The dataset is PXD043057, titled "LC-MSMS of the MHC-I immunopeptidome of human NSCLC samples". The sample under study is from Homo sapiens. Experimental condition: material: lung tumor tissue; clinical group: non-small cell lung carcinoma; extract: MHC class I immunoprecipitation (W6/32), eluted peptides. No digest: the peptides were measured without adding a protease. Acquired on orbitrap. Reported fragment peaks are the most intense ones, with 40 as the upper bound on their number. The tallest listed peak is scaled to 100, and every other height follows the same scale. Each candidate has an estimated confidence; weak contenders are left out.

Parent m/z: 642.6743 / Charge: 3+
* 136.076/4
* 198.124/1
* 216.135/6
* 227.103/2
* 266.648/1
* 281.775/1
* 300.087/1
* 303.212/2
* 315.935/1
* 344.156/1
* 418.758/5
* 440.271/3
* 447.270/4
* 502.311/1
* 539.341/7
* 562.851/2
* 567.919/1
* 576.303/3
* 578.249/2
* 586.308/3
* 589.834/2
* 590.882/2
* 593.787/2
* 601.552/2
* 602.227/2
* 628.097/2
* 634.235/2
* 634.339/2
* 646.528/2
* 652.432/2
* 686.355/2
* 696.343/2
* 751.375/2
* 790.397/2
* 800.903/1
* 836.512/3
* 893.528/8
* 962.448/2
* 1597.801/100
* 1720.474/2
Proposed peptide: ISKPEYDEAGPSIVHRK [high]
Modifications: none | Chemical formula: C85H136N24O27 | Calculated monoisotopic mass: 1925.0007 Da | Precursor error: +0.2 ppm | Share of listed intensity explained: 80% | Bonds covered: 9 of 16 | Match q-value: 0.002 | From protein: Actin, gamma-enteric smooth muscle (ACTG2, P63267) | Protein's organism: Homo sapiens | Neutral mass: 1925.001 Da | Order not fixed by the main ion series: I1-K3, P4-E5, Y6-E8, P11-S12, R16-K17
Annotation:
* 136.076/4 = imm Y
* 198.124/1 = internal SK-H2O
* 216.135/6 = internal SK
* 227.103/2 = internal PE
* 266.648/1 = none
* 281.775/1 = none
* 300.087/1 = none
* 303.212/2 = y2
* 315.935/1 = none
* 344.156/1 = none
* 418.758/5 = y7++
* 440.271/3 = y3
* 447.270/4 = y8++
* 502.311/1 = none
* 539.341/7 = y4
* 562.851/2 = none
* 567.919/1 = none
* 576.303/3 = none
* 578.249/2 = none
* 586.308/3 = none
* 589.834/2 = none
* 590.882/2 = none
* 593.787/2 = none
* 601.552/2 = none
* 602.227/2 = none
* 628.097/2 = none
* 634.235/2 = internal PEYDE
* 634.339/2 = none
* 646.528/2 = none
* 652.432/2 = y5
* 686.355/2 = y12++
* 696.343/2 = none
* 751.375/2 = none
* 790.397/2 = y14-H2O++
* 800.903/1 = none
* 836.512/3 = y7
* 893.528/8 = y8
* 962.448/2 = b8
* 1597.801/100 = y14
* 1720.474/2 = none